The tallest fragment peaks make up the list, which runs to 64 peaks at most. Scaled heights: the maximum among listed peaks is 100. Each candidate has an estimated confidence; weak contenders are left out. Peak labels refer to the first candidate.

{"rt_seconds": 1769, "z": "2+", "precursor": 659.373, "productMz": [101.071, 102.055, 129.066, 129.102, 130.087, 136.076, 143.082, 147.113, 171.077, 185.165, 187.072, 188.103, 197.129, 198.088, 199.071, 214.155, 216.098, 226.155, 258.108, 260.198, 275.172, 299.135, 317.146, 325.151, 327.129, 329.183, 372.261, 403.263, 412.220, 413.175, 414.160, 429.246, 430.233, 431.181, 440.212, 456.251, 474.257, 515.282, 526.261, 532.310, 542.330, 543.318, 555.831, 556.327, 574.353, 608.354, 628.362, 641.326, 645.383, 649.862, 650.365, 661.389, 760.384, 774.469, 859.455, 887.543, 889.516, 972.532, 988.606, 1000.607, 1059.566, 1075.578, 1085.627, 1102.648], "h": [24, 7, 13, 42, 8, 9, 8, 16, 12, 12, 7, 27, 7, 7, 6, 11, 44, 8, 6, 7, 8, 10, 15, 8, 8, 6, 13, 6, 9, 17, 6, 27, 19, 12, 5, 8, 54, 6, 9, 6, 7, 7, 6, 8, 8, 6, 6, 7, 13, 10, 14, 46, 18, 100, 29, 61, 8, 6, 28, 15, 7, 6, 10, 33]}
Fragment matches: y(1) +K (147.11), y(2) +L (260.20), y(5) +NSL (574.35), y(6) +S (661.39), y(7) +I (774.47), y(9) +TI (988.61), y(10) +N (1102.65), b(2) +NT (216.10), y(1)-H2O (129.10), y(1)-NH3 (130.09), y(10)-NH3 (1085.63), y(10)-NH3^2 (543.32), b(2)-H2O (198.09), b(2)-NH3 (199.07), b(4)-H2O (413.18), b(4)-NH3 (414.16), b(5)-H2O (526.26), a(2) (188.10), precursor-H2O^2 (650.37), int. TNT-H2O (299.14), int. TNT (317.15), int. NTI (329.18), int. TNTI (430.23)
Ranked matches:
1. NTNTIISNSLLK - 99%
Modifications: none; Calculated monoisotopic mass: 1316.7300 Da; Matched intensity: 49%; Bonds covered: 7 of 11; Order not fixed by the main ion series: N1-T2, T4-I5, N8-L10
Probably mixed in: AGESIVDAAIDGAK (2+), giving b(2) (129.07), b(3) (258.11), y(3) (275.17), y(8) (760.38), y(9) (859.46), y(10) (972.53), y(11) (1059.57)

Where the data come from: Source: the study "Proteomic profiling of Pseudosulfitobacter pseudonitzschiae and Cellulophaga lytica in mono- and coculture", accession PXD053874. The study's record names Cellulophaga lytica and Pseudosulfitobacter pseudonitzschiae. Recorded for this sample: material: cells from agar colonies; medium: RMAR agar (1.2% agar). The peptides come from proteins digested with trypsin. The spectra come from Orbitrap Exploris 480, and fragmentation was by HCD.